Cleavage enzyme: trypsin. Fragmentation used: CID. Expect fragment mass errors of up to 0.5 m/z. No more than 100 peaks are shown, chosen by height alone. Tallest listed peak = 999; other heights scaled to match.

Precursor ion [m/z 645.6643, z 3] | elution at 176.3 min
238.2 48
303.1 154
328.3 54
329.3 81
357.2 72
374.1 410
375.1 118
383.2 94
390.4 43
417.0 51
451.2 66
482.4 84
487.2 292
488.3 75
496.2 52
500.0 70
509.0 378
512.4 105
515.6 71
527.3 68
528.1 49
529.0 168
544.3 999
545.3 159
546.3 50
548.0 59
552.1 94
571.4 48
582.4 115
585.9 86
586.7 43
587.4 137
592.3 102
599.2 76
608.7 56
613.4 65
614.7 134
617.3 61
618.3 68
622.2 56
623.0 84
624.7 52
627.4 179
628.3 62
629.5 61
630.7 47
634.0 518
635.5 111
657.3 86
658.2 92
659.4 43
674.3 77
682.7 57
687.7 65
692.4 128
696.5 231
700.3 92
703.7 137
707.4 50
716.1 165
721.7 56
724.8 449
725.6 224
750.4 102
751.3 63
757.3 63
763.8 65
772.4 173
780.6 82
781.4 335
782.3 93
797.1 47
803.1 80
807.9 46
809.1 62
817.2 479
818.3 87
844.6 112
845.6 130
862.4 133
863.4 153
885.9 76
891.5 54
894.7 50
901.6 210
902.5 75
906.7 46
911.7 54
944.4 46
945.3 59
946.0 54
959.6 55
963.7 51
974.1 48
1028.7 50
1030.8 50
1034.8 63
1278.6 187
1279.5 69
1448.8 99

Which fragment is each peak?
303.1	y2
374.1	y3
544.3	y5
657.3	y6
772.4	y7
451.2	y8++
703.7	y13++
692.4	b6
862.4	b8
482.4	b9++
582.4	b11++
1278.6	b12
696.5	b13++
1448.8	b14
724.8	b14++
781.4	b15++
817.2	b16++
357.2	y3-NH3
527.3	y5-NH3
844.6	y16-H2O++
383.2	b4-NH3
674.3	b6-H2O
509.0	b10-H2O++
716.1	b14-H2O++
807.9	b16-H2O++
329.3	y6++ or b3
487.2	y4 or y9++
375.1	y3 M+1
545.3	y5 M+1
1279.5	b12 M+1

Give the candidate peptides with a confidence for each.
1. QTVAEYGLTAEDLGLAQR: 0.99

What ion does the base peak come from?
The peak at m/z 544.3 is the ion y5, which here means the last 5 residues (GLAQR), charge 1+.

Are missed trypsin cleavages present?
No.

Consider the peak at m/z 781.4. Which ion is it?
Ion: b15++. m/z: 781.4. Corresponds to the first 15 residues (QTVAEYGLTAEDLGL), charge 2+.

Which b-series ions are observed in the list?
b6, b8, b9, b11, b12, b13, b14, b15 and b16.